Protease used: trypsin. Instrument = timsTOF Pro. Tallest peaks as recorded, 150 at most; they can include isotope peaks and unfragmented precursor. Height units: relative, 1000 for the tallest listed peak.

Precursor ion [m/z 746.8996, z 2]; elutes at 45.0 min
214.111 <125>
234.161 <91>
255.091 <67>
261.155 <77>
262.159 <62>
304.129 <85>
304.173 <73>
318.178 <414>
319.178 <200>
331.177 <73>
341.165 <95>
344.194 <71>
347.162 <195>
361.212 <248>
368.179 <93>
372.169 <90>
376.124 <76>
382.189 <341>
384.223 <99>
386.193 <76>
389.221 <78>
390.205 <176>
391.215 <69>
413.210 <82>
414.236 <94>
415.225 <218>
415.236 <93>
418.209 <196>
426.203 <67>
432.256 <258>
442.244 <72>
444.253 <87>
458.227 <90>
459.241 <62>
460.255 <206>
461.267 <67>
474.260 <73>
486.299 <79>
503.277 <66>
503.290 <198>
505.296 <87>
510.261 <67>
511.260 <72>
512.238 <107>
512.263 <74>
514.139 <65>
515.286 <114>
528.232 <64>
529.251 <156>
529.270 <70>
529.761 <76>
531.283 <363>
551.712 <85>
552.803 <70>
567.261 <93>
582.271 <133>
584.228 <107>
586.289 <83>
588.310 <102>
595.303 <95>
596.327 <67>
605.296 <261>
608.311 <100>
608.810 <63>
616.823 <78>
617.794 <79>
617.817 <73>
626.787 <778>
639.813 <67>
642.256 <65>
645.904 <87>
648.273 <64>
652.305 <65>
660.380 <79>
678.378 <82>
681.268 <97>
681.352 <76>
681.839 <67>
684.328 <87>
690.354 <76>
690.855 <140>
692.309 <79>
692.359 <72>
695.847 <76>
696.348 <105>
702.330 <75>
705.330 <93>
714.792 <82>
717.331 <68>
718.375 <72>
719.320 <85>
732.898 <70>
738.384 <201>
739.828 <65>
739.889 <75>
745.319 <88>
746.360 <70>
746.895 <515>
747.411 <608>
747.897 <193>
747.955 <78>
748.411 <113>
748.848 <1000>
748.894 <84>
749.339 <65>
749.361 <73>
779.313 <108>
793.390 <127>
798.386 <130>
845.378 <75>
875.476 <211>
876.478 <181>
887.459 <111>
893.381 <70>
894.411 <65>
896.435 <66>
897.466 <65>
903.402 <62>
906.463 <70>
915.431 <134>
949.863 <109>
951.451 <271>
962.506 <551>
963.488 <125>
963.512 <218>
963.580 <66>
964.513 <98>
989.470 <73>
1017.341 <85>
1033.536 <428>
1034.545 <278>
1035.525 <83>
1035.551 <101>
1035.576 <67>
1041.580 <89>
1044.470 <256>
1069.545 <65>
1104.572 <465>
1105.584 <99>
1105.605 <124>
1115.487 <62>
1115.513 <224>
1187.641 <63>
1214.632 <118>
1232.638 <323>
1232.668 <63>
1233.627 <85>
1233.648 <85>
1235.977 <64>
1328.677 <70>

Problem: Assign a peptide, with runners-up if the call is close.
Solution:
  LFGAAASQSLTDIAK, 99%

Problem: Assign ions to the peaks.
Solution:
- 261.16: b(2)
- 318.18: b(3)
- 389.22: b(4)
- 432.26: a(5)
- 442.24: b(5)-H2O
- 460.26: b(5)
- 503.29: a(6)
- 531.28: b(6)
- 552.80: y(11)²⁺
- 588.31: y(12)²⁺
- 608.31: y(13)-NH3²⁺
- 608.81: y(13)-NH3²⁺ isotope
- 616.82: y(13)²⁺
- 660.38: y(6)
- 681.35: y(14)-H2O²⁺
- 681.84: y(14)-NH3²⁺
- 690.35: y(14)²⁺
- 738.38: precursor-NH3²⁺
- 746.90: precursor²⁺
- 875.48: y(8)
- 876.48: y(8) isotope
- 962.51: y(9)
- 963.51: y(9) isotope
- 964.51: y(9) 2nd isotope
- 1033.54: y(10)
- 1034.55: y(10) isotope
- 1035.55: y(10) 2nd isotope
- 1104.57: y(11)
- 1105.58: y(11) isotope
- 1214.63: y(13)-H2O
- 1232.64: y(13)
- 1233.65: y(13) isotope
- 1328.68: b(14)-H2O

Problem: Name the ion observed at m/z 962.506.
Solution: What appears at m/z 962.506 is y(9), namely the last 9 residues (SQSLTDIAK), charge 1+.